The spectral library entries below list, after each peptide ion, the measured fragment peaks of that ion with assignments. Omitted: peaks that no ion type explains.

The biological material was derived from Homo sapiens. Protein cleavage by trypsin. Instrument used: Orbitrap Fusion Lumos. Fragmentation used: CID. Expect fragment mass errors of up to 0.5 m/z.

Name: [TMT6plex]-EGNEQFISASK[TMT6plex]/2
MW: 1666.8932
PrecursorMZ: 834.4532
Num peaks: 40
331.31 7 a1
359.21 20 b1
376.30 18 y1
463.36 31 y2
530.29 18 b3
531.26 5 b3 isotope
534.38 27 y3
621.42 100 y4
622.50 5 y4 isotope
631.34 12 a4
659.34 50 b4
734.45 47 y5
759.42 10 a5
787.36 54 b5
788.39 4 b5 isotope
825.76 95 parent-H2O^2
881.56 52 y6
906.49 14 a6
917.49 4 b6-NH3
934.44 79 b6
935.53 7 b6 isotope
991.67 6 y7-H2O
992.55 10 y7-NH3
1009.62 42 y7
1019.57 15 a7
1047.55 76 b7
1048.63 6 b7 isotope
1116.51 9 b8-H2O
1117.43 4 b8-H2O isotope
1120.64 10 y8-H2O
1134.59 32 b8
1138.67 19 y8
1187.64 9 b9-H2O
1205.58 23 b9
1252.71 5 y9
1274.64 4 b10-H2O
1292.63 19 b10
1293.60 4 b10 isotope
1309.68 42 y10
1310.68 20 y10 isotope
Certainty: secure

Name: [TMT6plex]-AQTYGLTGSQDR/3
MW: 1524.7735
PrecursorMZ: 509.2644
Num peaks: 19
175.04 2 y1
290.20 4 y2
332.15 8 y6^2
417.27 5 y8^2
418.21 5 y3
432.24 21 b6^2
482.87 71 b7^2
502.39 10 a3 or b8-H2O^2
503.29 100 parent-H2O^3
530.36 7 b3
544.27 6 y5-H2O
554.82 6 b9^2
562.26 37 y5
563.31 7 y5 isotope
663.34 18 y6
693.37 6 b4
750.39 14 b5
833.41 5 y8
863.52 11 b6
Certainty: secure

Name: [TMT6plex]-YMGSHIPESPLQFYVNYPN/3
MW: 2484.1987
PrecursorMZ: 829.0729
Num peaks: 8
507.16 3 y4
769.31 3 y6
785.58 10 b12^2
859.13 11 b13^2
940.74 12 b14^2
990.36 27 b15^2
1047.41 13 y18^2 or b16^2
1128.84 100 b17^2
Certainty: secure

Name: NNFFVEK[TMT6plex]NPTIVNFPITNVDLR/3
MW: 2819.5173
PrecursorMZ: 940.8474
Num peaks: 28
464.48 5 y8^2
537.81 7 y9^2
612.01 7 b8^2
644.60 6 y11^2
717.43 14 y6
767.64 29 b11^2
800.22 24 y14^2
817.11 30 b12^2
830.49 6 y7
874.19 31 b13^2
927.54 100 y8
928.58 46 y8 isotope
1035.79 16 y16^2
1052.75 6 b16^2
1074.59 27 y9
1075.58 17 y9 isotope
1100.33 21 y17^2
1108.63 12 b7
1109.64 8 b7 isotope
1149.94 12 y18^2
1188.59 39 y10
1189.66 26 y10 isotope
1222.61 24 b8
1223.64 31 y19^2
1267.41 5 b20^2
1287.67 41 y11
1288.71 25 y11 isotope
1598.83 6 y14
Certainty: secure

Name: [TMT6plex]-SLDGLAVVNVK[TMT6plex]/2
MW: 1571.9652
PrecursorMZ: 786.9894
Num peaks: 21
317.28 6 b1
376.24 24 y1
402.26 5 a2
475.35 11 y2
545.30 100 b3
546.26 5 b3 isotope
589.38 35 y3
602.46 9 b4
688.45 34 y4
715.40 38 b5
778.08 29 parent-H2O^2
858.62 31 y6
885.54 38 b7
971.50 8 y7
984.57 31 b8
1028.66 86 y8
1029.85 15 y8 isotope
1098.67 14 b9
1143.73 14 y9
1197.68 15 b10
1256.89 9 y10
Certainty: secure